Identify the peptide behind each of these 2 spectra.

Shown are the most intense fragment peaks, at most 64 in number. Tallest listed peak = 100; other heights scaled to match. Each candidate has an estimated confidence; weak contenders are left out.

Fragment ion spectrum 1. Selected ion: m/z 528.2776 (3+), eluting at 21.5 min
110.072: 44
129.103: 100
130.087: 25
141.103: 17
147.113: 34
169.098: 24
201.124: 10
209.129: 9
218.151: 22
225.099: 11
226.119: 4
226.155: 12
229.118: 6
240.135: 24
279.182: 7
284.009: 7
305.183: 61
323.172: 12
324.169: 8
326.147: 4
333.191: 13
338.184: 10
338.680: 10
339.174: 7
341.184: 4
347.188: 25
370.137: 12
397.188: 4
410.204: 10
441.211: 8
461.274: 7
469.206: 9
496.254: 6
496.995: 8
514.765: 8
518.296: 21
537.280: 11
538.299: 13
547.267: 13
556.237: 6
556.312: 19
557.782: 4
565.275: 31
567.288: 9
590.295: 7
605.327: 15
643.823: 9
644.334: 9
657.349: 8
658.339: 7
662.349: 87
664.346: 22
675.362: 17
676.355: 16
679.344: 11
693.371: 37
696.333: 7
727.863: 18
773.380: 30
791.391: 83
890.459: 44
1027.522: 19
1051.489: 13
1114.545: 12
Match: KPAATSHVEGSGGVSAK
Estimated confidence: 99%
Not ruled out: nothing close
PTMs: none; Chemical formula: C66H111N21O24; Calculated monoisotopic mass: 1581.8111 Da; Precursor error: -0.1 ppm; Explained intensity: 81%; Backbone bonds with an ion: 15 of 16; Protein's organism: Homo sapiens
Ion assignments:
110.072: 44 "imm(H)"
129.103: 100 "y1-H2O"
130.087: 25 "y1-NH3"
141.103: 17 "internal-PA-CO"
147.113: 34 "y1"
169.098: 24 "internal-PA"
201.124: 10 "y2-NH3"
209.129: 9 "b2-NH3"
218.151: 22 "y2"
225.099: 11 "internal-SH"
226.119: 4 "none"
226.155: 12 "b2"
229.118: 6 "internal-VE"
240.135: 24 "internal-PAA"
279.182: 7 "b3-H2O"
284.009: 7 "none"
305.183: 61 "y3"
323.172: 12 "none"
324.169: 8 "internal-SHV"
326.147: 4 "internal-TSH"
333.191: 13 "none"
338.184: 10 "b7-H2O²⁺"
338.680: 10 "none"
339.174: 7 "none"
341.184: 4 "internal-PAAT"
347.188: 25 "b7²⁺"
370.137: 12 "none"
397.188: 4 "none"
410.204: 10 "none"
441.211: 8 "none"
461.274: 7 "y5"
469.206: 9 "none"
496.254: 6 "none"
496.995: 8 "none"
514.765: 8 "none"
518.296: 21 "y6"
537.280: 11 "none"
538.299: 13 "b6-H2O"
547.267: 13 "none"
556.237: 6 "none"
556.312: 19 "b6"
557.782: 4 "y12²⁺"
565.275: 31 "internal-PAATSH"
567.288: 9 "none"
590.295: 7 "b13²⁺"
605.327: 15 "y7"
643.823: 9 "y14²⁺"
644.334: 9 "y8-H2O"
657.349: 8 "none"
658.339: 7 "none"
662.349: 87 "y8"
664.346: 22 "none"
675.362: 17 "b7-H2O"
676.355: 16 "none"
679.344: 11 "y15²⁺"
693.371: 37 "b7"
696.333: 7 "none"
727.863: 18 "y16²⁺"
773.380: 30 "y9-H2O"
791.391: 83 "y9"
890.459: 44 "y10"
1027.522: 19 "y11"
1051.489: 13 "none"
1114.545: 12 "y12"

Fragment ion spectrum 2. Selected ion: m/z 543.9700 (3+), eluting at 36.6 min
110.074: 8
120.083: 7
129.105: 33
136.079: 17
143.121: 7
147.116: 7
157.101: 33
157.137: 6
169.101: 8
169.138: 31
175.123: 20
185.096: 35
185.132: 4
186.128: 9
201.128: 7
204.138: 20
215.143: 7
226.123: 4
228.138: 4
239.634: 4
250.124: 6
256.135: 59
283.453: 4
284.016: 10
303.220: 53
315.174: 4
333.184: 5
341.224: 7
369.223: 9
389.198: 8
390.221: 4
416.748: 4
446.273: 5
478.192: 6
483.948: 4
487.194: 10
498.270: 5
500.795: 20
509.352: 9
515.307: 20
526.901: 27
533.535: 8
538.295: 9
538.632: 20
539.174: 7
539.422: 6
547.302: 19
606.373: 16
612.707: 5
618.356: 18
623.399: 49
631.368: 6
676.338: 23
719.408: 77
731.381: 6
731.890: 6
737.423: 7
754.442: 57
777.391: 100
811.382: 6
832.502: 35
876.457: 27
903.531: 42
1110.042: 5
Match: [Acetyl]-LQMKSPAITATLEGK
Estimated confidence: 90%
Not ruled out: nothing close
PTMs: acetylation on the N-terminus; Chemical formula: C71H124N18O23S; Calculated monoisotopic mass: 1628.8807 Da; Precursor error: +4.6 ppm; Explained intensity: 24%; Backbone bonds with an ion: 9 of 14; Protein's organism: Homo sapiens
Ion assignments:
110.074: 8 "none"
120.083: 7 "none"
129.105: 33 "y1-H2O"
136.079: 17 "none"
143.121: 7 "none"
147.116: 7 "y1"
157.101: 33 "none"
157.137: 6 "none"
169.101: 8 "none"
169.138: 31 "none"
175.123: 20 "none"
185.096: 35 "none"
185.132: 4 "none"
186.128: 9 "y2-H2O"
201.128: 7 "none"
204.138: 20 "y2"
215.143: 7 "none"
226.123: 4 "none"
228.138: 4 "none"
239.634: 4 "none"
250.124: 6 "none"
256.135: 59 "none"
283.453: 4 "none"
284.016: 10 "none"
303.220: 53 "none"
315.174: 4 "y3-H2O"
333.184: 5 "y3"
341.224: 7 "none"
369.223: 9 "none"
389.198: 8 "none"
390.221: 4 "none"
416.748: 4 "y8²⁺"
446.273: 5 "y4"
478.192: 6 "none"
483.948: 4 "none"
487.194: 10 "none"
498.270: 5 "b9-NH3²⁺"
500.795: 20 "y10²⁺"
509.352: 9 "none"
515.307: 20 "none"
526.901: 27 "none"
533.535: 8 "none"
538.295: 9 "precursor-NH3³⁺"
538.632: 20 "none"
539.174: 7 "none"
539.422: 6 "none"
547.302: 19 "none"
606.373: 16 "none"
612.707: 5 "none"
618.356: 18 "y6"
623.399: 49 "none"
631.368: 6 "none"
676.338: 23 "none"
719.408: 77 "y7"
731.381: 6 "none"
731.890: 6 "none"
737.423: 7 "none"
754.442: 57 "none"
777.391: 100 "none"
811.382: 6 "none"
832.502: 35 "none"
876.457: 27 "none"
903.531: 42 "y9"
1110.042: 5 "none"

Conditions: The sample under study is from Homo sapiens. Which fragmentation method? HCD.